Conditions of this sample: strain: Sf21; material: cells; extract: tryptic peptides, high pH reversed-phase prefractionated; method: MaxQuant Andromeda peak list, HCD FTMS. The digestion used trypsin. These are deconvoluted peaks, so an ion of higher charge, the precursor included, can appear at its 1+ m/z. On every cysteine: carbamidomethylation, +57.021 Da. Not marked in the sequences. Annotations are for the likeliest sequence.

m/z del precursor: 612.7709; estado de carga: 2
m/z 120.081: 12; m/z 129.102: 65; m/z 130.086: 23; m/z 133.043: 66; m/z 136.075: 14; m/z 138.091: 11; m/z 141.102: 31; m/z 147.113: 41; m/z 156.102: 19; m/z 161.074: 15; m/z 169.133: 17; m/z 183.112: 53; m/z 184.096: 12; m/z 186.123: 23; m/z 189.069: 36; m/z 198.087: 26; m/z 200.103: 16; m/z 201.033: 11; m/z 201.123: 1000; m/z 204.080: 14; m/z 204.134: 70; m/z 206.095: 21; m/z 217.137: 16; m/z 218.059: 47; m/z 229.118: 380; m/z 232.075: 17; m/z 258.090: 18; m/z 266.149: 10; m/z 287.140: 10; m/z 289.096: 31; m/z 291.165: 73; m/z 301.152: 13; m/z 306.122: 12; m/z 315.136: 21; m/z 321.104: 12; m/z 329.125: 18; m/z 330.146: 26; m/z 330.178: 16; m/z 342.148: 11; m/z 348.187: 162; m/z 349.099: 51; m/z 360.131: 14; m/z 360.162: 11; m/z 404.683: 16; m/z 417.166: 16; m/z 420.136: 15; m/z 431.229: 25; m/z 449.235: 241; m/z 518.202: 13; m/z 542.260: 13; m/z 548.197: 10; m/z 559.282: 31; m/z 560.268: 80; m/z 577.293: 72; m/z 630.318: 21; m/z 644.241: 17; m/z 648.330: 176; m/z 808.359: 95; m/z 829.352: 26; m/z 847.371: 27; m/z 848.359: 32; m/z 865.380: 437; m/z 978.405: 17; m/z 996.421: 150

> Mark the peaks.
y1-H2O 129.102, y1-NH3 130.086, imm C(cam) 133.043, y1 147.113, internal MG-CO 161.074, y2-H2O 186.123, internal MG 189.069, internal AQ 200.103, a2 201.123, internal CA-CO 204.080, y2 204.134, internal GC 218.059, b2 229.118, internal CA 232.075, internal GCA 289.096, y3 291.165, internal AQT 301.152, y4-H2O 330.178, b3-H2O 342.148, y4 348.187, internal MGC 349.099, internal CAQ 360.131, b3 360.162, y8++ 404.683, internal MGCA 420.136, y5 449.235, y6-H2O 559.282, y6-NH3 560.268, y6 577.293, y7-H2O 630.318, y7 648.330, y8 808.359, y9-H2O 847.371, y9-NH3 848.359, y9 865.380, y10-H2O 978.405, y10 996.421

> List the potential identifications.
1) DLMGCAQTGSGK - near certain

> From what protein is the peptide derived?
RNA helicase (LOC118265968, A0A9R0DPA6, Spodoptera frugiperda), residues 218 to 229; number of other genes with the same peptide: 2.

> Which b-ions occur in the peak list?
b2 and b3.

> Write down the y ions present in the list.
y1, y2, y3, y4, y5, y6, y7, y8, y9 and y10.